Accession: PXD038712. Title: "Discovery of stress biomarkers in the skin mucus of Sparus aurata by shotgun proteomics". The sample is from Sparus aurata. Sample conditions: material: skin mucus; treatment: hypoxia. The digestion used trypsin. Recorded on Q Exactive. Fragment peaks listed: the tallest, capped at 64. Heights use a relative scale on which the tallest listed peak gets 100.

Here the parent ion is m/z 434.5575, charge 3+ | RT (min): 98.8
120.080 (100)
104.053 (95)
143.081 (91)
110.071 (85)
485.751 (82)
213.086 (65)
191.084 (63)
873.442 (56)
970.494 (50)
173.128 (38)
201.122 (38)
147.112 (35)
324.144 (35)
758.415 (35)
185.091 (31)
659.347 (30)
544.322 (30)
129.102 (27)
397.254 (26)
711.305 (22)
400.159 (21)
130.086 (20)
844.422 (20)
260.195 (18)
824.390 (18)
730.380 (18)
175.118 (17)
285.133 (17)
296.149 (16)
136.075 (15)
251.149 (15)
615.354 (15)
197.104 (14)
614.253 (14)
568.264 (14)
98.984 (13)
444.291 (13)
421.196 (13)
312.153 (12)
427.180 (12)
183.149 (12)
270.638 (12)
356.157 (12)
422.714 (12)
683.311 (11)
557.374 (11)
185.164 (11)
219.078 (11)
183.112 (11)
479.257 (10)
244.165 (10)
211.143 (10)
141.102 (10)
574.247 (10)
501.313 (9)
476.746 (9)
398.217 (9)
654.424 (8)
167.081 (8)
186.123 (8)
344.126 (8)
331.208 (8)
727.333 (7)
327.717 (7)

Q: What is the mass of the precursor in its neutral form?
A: Result 1300.651 Da; calc: (m/z − 1.00728) × 3.

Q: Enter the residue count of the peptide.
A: A total of 11 residues.

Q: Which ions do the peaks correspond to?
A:
ion	m/z
y1 +K	147.112
y2 +L	260.195
y3 +H	397.254
y4 +F	544.322
y5 +D	659.347
y6 +V	758.415
y7 +D	873.442
y8 +P	970.494
y8^2	485.751
b2 +IS	201.122
y1-18	129.102
y1-17	130.086
y8-18^2	476.746
b2-18	183.112
a2	173.128
int PD-28	185.091
int SM-28	191.084
int PD	213.086
int SM	219.078
int HL	251.149
int FH	285.133
int PDV	312.153
int MPD	344.126
int FHL	398.217
int DFH	400.159
int PDVD	427.180
int PDVDF	574.247
int PDVDFH	711.305
M immonium	104.053
H immonium	110.071
F immonium	120.080

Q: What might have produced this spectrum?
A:
  ISMPDVDFHLK - firm
Likely interfering peptide: HWPFNVINDNTRPK [z=4] - y2 244.165, b2 324.144, b3 421.196, y4 501.313, b4 568.264, y5 615.354, y6 730.380, y7 844.422